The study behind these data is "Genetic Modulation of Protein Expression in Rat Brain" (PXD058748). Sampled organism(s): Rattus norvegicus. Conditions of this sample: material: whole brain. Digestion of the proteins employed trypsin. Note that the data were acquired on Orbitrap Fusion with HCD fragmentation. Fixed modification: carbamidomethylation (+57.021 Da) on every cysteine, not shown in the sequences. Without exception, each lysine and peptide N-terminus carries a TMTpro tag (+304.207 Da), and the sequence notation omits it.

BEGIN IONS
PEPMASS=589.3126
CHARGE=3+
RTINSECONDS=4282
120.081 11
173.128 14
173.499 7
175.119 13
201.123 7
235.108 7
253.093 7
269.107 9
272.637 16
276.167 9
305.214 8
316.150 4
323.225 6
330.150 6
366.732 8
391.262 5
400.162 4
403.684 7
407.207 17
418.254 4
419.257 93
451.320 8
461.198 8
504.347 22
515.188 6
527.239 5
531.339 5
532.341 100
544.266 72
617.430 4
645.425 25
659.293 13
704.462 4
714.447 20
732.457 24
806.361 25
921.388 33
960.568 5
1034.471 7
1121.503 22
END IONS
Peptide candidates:
#1 NLLSIDFDHMTR, confident
PTMs: only the fixed ones; Formula: C71[13C]7H125N19[15N]2O23S; Explained intensity: 93%; Bonds covered: 11 of 11; Protein match: Teneurin transmembrane protein 1 (Tenm1, A0ABK0LR19); Location: 1831-1842; Species: Rattus norvegicus; Order not fixed by the main ion series: none
Ion assignments: 120.081 [imm. F], 173.128 [LS-CO internal], 175.119 [y1], 201.123 [LS internal], 253.093 [DH internal], 269.107 [HM internal], 272.637 [y4++], 276.167 [y2], 305.214 [tag ion], 316.150 [SID internal], 330.150 [y5++], 391.262 [a1], 400.162 [FDH internal], 403.684 [y6++], 407.207 [y3], 419.257 [b1], 461.198 [y7++], 504.347 [a2], 515.188 [DFDH internal], 527.239 [y4-NH3], 532.341 [b2], 544.266 [y4], 617.430 [a3], 645.425 [b3], 659.293 [y5], 704.462 [a4], 714.447 [b4-H2O], 732.457 [b4], 806.361 [y6], 921.388 [y7], 960.568 [b6], 1034.471 [y8], 1121.503 [y9]